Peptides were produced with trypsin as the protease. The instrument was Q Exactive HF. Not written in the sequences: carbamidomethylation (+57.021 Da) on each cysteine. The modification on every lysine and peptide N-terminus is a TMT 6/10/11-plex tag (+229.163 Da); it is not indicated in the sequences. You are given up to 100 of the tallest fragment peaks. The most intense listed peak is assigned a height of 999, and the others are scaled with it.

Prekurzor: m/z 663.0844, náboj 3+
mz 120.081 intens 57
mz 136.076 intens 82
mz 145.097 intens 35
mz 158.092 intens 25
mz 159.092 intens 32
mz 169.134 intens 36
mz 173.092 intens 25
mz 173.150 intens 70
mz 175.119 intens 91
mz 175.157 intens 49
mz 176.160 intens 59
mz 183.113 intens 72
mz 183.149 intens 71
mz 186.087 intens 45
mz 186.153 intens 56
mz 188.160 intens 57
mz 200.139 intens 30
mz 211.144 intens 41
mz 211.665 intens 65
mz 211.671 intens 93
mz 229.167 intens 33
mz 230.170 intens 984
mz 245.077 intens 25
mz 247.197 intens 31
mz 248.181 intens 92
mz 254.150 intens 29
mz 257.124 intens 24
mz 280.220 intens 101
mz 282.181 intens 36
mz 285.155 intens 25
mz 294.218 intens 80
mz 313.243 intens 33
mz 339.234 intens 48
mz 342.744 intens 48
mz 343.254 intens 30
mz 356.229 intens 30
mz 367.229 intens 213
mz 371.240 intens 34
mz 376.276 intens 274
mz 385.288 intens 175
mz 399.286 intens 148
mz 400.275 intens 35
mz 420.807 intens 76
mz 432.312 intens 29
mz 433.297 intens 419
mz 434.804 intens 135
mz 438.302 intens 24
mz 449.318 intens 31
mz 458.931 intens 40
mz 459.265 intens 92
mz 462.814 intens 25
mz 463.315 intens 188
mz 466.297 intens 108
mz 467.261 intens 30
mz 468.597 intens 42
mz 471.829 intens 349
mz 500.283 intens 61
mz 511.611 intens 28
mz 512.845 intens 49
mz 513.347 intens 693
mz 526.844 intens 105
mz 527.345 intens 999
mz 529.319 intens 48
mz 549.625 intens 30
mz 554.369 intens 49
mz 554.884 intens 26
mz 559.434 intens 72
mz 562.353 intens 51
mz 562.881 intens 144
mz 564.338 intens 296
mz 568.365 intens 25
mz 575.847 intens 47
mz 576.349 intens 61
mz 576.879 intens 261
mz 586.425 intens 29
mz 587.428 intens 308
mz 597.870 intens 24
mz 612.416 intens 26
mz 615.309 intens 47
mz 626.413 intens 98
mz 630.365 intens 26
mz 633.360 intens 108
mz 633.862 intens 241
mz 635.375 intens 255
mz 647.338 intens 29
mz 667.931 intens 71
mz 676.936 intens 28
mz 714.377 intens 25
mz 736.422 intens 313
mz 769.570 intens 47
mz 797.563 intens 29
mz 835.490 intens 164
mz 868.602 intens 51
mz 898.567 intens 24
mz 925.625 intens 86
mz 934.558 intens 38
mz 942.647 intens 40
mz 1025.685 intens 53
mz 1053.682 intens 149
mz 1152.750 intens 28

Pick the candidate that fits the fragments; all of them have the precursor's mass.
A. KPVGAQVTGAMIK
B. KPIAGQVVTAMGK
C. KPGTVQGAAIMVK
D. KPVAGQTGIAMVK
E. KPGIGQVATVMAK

Answer: B, KPIAGQVVTAMGK. Matched ions (b and y): 4 for A, 22 for B, 4 for C, 4 for D and 4 for E.

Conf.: high
Peak identities: 145.097 = internal-TA-28, 158.092 = internal-GQ-28, 173.092 = internal-TA, 183.149 = internal-PI-28, 186.087 = internal-GQ, 211.144 = internal-PI, 230.170 = whole tag, 257.124 = internal-AGQ, 282.181 = internal-PIA, 285.155 = internal-GQV, 294.218 = b1^2, 342.744 = b2^2, 376.276 = y1, 399.286 = b3^2, 433.297 = y2, 434.804 = b4^2, 459.265 = y7-17^2, 463.315 = b5^2, 467.261 = internal-PIAGQ, 527.345 = b6^2, 559.434 = a1, 564.338 = y3, 568.365 = b7-17^2, 576.879 = b7^2, 587.428 = b1, 626.413 = b8^2, 635.375 = y4, 667.931 = b9-18^2, 676.936 = b9^2, 736.422 = y5, 769.570 = a3, 797.563 = b3, 835.490 = y6, 868.602 = b4, 925.625 = b5, 934.558 = y7, 1025.685 = a6, 1053.682 = b6, 1152.750 = b7